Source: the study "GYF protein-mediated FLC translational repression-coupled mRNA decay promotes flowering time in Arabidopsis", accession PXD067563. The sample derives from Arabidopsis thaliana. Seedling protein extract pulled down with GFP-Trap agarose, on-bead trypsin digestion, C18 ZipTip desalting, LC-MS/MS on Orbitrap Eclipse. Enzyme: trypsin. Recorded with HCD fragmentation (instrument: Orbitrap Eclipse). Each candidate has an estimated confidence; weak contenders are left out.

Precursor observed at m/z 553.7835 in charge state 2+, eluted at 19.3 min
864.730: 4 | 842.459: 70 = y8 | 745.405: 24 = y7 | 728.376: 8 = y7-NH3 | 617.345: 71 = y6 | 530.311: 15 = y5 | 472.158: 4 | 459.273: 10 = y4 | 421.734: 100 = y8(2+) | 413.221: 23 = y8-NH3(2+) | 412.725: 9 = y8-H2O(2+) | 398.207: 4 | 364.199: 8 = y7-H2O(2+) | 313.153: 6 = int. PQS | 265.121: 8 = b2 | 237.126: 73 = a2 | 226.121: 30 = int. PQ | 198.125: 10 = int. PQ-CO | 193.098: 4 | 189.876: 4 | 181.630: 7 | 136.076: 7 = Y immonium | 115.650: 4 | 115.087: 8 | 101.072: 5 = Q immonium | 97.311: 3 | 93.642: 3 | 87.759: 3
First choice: TYPQSAGNIR [99%]
Modified residues: none; Error: +0.7 ppm; Share of listed intensity explained: 91%; Backbone bonds with an ion: 5 of 9; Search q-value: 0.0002